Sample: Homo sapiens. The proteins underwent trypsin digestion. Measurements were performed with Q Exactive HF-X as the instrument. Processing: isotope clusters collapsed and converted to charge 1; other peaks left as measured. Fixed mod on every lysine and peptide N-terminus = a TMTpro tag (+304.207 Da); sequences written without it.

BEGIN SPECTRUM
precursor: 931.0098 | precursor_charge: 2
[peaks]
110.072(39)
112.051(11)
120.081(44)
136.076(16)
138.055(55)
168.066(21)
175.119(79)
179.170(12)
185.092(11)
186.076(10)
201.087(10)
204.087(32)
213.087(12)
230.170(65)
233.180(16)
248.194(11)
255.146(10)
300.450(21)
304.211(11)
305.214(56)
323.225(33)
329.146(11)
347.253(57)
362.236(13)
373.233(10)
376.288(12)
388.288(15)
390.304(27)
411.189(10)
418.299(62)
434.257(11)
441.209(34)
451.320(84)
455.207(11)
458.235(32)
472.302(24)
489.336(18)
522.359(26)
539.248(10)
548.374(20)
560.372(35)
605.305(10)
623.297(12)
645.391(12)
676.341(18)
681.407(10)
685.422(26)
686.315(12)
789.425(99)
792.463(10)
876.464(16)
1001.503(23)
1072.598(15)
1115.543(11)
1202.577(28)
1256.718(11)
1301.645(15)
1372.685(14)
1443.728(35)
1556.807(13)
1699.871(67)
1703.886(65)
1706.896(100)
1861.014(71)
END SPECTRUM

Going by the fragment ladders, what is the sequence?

The uncharged mass of the precursor at m/z 931.0098 (2+) is 1860.005 Da.

Beginning at water plus a proton (19.018), read the y ions from the C-terminus:
y1 175.119: +156.101 = R
y? 458.235: +283.116 = a gap (could be P + W, in either order)
y? 605.305: +147.070 = F
y? 676.341: +71.036 = A
y? 789.425: +113.084 = L/I
y? 1001.503: +212.078 = a gap (could be D + P, in either order)
y? 1115.543: +114.040 = N
y? 1202.577: +87.034 = S
y? 1301.645: +99.068 = V
y? 1372.685: +71.040 = A
y? 1443.728: +71.043 = A
Interval from the last y ion to the full peptide (MH+): 417.28 = L/I with the terminal +304.21

b series, read from the N-terminus, beginning at a proton (1.007):
b1 418.299: +417.292 = L/I with the terminal +304.21
b2 489.336: +71.037 = A
b3 560.372: +71.036 = A
b? 1072.598: +512.226 = a stretch of undetermined residues
b? 1256.718: +184.120 = a gap (could be A + L/I, in either order)

These singly charged ions give only part of the sequence: LAAVSN[gap 212.078]LAF[gap 283.116]R. Leu and Ile weigh the same, so both are written L.

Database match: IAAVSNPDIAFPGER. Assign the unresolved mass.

Gap 212.078 -> PD (212.080)
Gap 283.116 -> PGE (283.117)
The whole peptide comes to 1860.007 Da, against 1860.005 measured.

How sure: confident
Peaks accounted for: 120.081 (Imm-F); 175.119 (y1); 305.214 (cleaved tag); 390.304 (a1); 418.299 (b1); 441.209 (y4-NH3); 458.235 (y4); 489.336 (b2); 560.372 (b3); 605.305 (y5); 676.341 (y6); 789.425 (y7); 1001.503 (y9); 1072.598 (b8); 1115.543 (y10); 1202.577 (y11); 1256.718 (b10); 1301.645 (y12); 1372.685 (y13); 1443.728 (y14); 1861.014 (prec)